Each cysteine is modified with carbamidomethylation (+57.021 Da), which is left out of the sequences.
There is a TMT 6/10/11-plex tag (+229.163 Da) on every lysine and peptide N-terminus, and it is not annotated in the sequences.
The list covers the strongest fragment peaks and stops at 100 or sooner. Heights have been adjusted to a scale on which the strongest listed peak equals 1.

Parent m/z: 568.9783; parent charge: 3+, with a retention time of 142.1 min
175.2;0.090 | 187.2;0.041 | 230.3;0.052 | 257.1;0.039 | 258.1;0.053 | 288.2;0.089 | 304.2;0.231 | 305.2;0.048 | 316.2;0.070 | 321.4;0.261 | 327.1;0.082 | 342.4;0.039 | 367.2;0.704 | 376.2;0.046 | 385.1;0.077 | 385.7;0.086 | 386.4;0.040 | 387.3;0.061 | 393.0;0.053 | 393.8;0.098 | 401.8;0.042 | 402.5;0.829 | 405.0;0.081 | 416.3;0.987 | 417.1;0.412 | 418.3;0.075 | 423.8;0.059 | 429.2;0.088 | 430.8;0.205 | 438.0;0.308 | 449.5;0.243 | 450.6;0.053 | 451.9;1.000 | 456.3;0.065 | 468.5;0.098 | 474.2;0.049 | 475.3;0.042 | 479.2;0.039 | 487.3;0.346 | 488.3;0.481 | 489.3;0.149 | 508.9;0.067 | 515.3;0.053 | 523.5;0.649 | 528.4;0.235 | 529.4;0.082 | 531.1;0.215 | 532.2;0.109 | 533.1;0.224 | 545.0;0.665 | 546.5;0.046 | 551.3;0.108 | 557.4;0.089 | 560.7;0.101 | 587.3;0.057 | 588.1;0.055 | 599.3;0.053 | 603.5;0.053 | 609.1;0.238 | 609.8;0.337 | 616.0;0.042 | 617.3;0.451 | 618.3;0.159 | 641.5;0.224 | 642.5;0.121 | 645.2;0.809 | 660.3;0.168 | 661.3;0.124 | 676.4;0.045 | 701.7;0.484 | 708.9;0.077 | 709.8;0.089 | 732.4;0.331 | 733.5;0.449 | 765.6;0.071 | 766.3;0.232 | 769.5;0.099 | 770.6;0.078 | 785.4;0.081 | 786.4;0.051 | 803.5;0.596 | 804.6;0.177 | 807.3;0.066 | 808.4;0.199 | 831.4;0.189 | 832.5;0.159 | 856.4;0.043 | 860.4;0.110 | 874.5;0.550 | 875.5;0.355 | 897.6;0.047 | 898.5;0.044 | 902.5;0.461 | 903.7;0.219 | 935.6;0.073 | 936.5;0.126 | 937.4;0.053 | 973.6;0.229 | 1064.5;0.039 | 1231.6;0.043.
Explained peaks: y1 (175.2); y2 (304.2); y4 (488.3); y5 (617.3); y6 (803.5); y6++ (402.5); y7 (874.5); y7++ (438.0); y8 (973.6); y8++ (487.3); b2 (456.3); b3 (603.5); b4 (732.4); b5 (831.4); b6 (902.5); b6++ (451.9); b7++ (545.0); b9++ (645.2); b10++ (701.7); b11++ (766.3); y5-H2O (599.3); y6-H2O (785.4); y7-H2O (856.4); y10-H2O (1231.6); y4 isotope (489.3); y5 isotope (618.3); y6 isotope (804.6); y7 isotope (875.5); b6 isotope (903.7)
Best match: ILM[+15.9949]EVAWEALER
ID confidence: 0.99
Lower-ranked matches: none in contention
PTMs: oxidation on M3 | Elemental formula: C74[13C]4H126N17[15N]O22S | Monoisotopic mass: 1703.9119 Da | Share of listed intensity explained: 50% | Bond coverage: 10 of 11 | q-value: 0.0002 | From protein: Narbonolide/10-deoxymethynolide synthase PikA1 (PAPYR_8948, A0ABQ8U9J5) | Position in protein: 5296-5307 | Species: Paratrimastix pyriformis | Measured neutral mass: 1703.913 Da

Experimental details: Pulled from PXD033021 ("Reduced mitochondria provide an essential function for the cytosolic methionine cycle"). The sample comes from Paratrimastix pyriformis. Sample conditions: material: cells; tmt channels: differential centrifugation subcellular fractions (LOPIT). Peptides were produced with trypsin as the protease. Instrument = Orbitrap Fusion; fragmentation = CID. Low-resolution MS/MS; allow 0.5 m/z on fragment masses.